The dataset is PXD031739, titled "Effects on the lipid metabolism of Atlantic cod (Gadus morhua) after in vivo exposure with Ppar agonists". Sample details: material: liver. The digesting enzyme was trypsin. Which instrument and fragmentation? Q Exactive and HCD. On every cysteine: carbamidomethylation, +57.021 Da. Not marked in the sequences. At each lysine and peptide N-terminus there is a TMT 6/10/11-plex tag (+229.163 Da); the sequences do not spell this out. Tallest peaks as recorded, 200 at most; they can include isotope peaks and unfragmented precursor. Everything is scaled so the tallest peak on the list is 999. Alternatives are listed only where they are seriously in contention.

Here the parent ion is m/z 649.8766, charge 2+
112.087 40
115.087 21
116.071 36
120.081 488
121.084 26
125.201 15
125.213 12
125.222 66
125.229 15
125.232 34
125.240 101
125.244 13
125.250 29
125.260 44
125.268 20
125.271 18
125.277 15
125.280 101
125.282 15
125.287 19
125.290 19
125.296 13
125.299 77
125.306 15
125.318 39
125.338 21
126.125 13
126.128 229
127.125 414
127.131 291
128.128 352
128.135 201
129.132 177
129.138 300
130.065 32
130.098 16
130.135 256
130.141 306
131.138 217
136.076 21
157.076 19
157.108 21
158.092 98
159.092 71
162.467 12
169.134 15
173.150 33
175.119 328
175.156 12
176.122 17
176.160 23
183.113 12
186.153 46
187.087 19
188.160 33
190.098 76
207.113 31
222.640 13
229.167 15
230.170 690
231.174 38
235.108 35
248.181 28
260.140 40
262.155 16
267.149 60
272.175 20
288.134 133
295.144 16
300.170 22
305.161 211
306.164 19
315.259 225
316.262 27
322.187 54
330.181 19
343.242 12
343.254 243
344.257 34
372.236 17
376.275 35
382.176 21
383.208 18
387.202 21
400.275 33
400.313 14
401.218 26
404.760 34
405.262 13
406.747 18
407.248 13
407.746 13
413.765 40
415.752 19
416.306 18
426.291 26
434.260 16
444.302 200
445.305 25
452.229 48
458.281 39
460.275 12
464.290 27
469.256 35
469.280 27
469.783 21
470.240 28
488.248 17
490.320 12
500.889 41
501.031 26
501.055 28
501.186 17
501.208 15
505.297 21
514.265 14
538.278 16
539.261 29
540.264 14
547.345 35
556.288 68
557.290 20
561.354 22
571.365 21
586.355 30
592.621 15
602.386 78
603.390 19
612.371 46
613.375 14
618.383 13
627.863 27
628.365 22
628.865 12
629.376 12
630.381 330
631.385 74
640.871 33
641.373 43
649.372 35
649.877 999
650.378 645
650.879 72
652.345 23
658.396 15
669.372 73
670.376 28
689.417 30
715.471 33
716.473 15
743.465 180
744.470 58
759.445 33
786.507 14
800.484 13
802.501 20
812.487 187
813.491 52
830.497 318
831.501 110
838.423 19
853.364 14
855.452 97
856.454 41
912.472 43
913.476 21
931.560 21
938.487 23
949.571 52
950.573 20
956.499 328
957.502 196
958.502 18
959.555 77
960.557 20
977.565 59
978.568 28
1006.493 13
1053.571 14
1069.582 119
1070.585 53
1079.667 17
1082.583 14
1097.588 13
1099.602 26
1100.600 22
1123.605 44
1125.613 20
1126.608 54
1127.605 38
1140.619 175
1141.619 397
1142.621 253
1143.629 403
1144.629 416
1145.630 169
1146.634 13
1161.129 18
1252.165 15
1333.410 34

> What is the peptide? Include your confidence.
ITWISFFR (prob. 99%)

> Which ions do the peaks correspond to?
R-NH3 immonium (112.087), F immonium (120.081), F immonium iso1 (121.084), tag reporter (126.125), tag reporter (126.128), tag reporter (127.125), tag reporter (127.131), tag reporter (128.128), tag reporter (128.135), tag reporter (129.132), tag reporter (129.138), tag reporter (130.135), tag reporter (130.141), tag reporter (131.138), y1-H2O (157.108), y1-NH3 (158.092), W immonium (159.092), y1 (175.119), y1 iso1 (176.122), internal SF-CO (207.113), intact tag (230.170), intact tag iso1 (231.174), internal SF (235.108), internal TW-CO (260.140), internal FF-CO (267.149), internal WI-CO (272.175), internal TW (288.134), internal FF (295.144), internal WI (300.170), y2-NH3 (305.161), y2-NH3 iso1 (306.164), a1 (315.259), a1 iso1 (316.262), y2 (322.187), b1 (343.254), b1 iso1 (344.257), internal SFF (382.176), internal TWI-H2O (383.208), internal WIS (387.202), internal TWI (401.218), a2 (416.306), b2-H2O (426.291), b2 (444.302), b2 iso1 (445.305), y3-NH3 (452.229), y3 (469.256), y7-NH3++ (470.240), internal TWIS (488.248), y4-H2O (538.278), y4-NH3 (539.261), y4-NH3 iso1 (540.264), y4 (556.288), y4 iso1 (557.290), a3 (602.386), a3 iso1 (603.390), b3-H2O (612.371), b3-H2O iso1 (613.375), b3 (630.381), b3 iso1 (631.385), precursor-H2O++ (640.871), precursor-H2O++ iso1 (641.373), precursor++ (649.877), precursor++ iso1 (650.378), precursor++ iso2 (650.879), y5-NH3 (652.345), y5 (669.372), y5 iso1 (670.376), a4 (715.471), a4 iso1 (716.473), b4 (743.465), b4 iso1 (744.470), a5 (802.501), b5-H2O (812.487), b5-H2O iso1 (813.491), b5 (830.497), b5 iso1 (831.501), y6-NH3 (838.423), y6 (855.452), y6 iso1 (856.454), y7-H2O (938.487), a6 (949.571), a6 iso1 (950.573), y7 (956.499), y7 iso1 (957.502), y7 iso2 (958.502), b6-H2O (959.555), b6-H2O iso1 (960.557), b6 (977.565), b6 iso1 (978.568)

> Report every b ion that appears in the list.
b1, b2, b3, b4, b5 and b6.

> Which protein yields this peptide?
Amine oxidase (aoc2, A0A8C4ZNQ1), residues 307 to 314.

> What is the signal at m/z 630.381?
Ion: b3. m/z: 630.381. Corresponds to the first 3 residues (ITW), charge 1+.